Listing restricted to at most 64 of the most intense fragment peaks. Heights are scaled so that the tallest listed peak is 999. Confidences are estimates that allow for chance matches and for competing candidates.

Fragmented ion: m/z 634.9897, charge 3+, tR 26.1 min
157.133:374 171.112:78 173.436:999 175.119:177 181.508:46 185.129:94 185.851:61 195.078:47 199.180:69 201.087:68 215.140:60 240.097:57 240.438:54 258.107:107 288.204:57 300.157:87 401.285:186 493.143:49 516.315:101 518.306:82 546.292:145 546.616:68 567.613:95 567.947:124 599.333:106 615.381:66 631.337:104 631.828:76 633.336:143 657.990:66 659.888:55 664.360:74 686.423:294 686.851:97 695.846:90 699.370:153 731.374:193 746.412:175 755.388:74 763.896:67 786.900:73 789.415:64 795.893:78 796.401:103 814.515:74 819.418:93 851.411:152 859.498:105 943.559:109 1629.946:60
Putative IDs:
* ALQEAEGNM(+15.99)EKAVDLLR	secure
Chemical formula: C79H135N23O29S; Calculated monoisotopic mass: 1901.9517 Da; Share of listed intensity explained: 47%; Organism: Clostridioides difficile; Measured neutral mass: 1901.947 Da
Identified fragments: [(157.133, "a2"), (175.119, "y1"), (185.129, "b2"), (240.097, "AEG-H2O internal"), (258.107, "AEG internal"), (288.204, "y2"), (401.285, "y3"), (516.315, "y4"), (599.333, "y11-CH4SO++"), (615.381, "y5"), (631.337, "y11++"), (686.423, "y6"), (686.851, "y12-H2O++"), (695.846, "y12++"), (699.370, "y13-CH4SO++"), (731.374, "y13++"), (763.896, "y14-CH4SO++"), (795.893, "y14++"), (796.401, "y14++ iso1"), (814.515, "y7"), (851.411, "y15-NH3++"), (943.559, "y8")]

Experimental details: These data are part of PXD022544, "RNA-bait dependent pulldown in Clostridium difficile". Organism(s): Clostridioides difficile 630. Sample conditions: strain: 630; material: cell lysate; extract: RNA-bait pull-down eluate (streptavidin beads). The proteins underwent trypsin digestion. MS/MS on Orbitrap Fusion, fragmentation by HCD.